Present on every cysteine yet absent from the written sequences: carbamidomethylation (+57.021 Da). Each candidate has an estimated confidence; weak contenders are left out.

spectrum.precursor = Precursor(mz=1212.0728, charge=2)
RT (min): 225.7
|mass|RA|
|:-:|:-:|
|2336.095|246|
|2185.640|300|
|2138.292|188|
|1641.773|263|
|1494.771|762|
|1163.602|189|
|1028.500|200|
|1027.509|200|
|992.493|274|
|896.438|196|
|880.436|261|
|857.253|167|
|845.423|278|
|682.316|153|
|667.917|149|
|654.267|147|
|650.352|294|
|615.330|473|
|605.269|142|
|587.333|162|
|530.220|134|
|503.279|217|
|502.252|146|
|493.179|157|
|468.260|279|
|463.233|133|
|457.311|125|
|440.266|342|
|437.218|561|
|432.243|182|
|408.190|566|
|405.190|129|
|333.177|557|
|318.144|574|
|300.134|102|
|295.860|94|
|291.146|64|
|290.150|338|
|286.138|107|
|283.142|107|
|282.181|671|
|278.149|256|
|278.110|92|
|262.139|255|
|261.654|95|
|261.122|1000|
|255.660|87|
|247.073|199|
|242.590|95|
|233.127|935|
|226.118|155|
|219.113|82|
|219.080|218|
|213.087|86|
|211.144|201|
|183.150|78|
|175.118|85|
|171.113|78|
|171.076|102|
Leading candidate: DMAGPYFFPLAWFTEFAVADK
Conf.: 90%
Other candidates: none
Mods: none | Monoisotopic mass: 2422.1344 Da | Backbone bonds with an ion: 9 of 20 | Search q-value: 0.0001 | Residues whose order the peaks leave open: D1-M2, A3-F8, P9-W12, T14-E15, D20-K21
Fragment ions: a2 = 219.080; internal-AGP = 226.118; b2 = 247.073; y2 = 262.139; internal-PLA = 282.181; internal-VAD = 286.138; internal-GPY = 318.144; y3 = 333.177; internal-AWF = 405.190; internal-PYF = 408.190; y4 = 432.243; internal-PLAW = 468.260; y5 = 503.279; internal-PLAWF = 615.330; y6 = 650.352; y8 = 880.436; y9 = 1027.509; y13 = 1494.771

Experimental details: This sample is of Schistosoma mansoni origin. Recorded for this sample: material: male head; time: adult, 45 days after mouse infection; sex: male. The digestion used trypsin.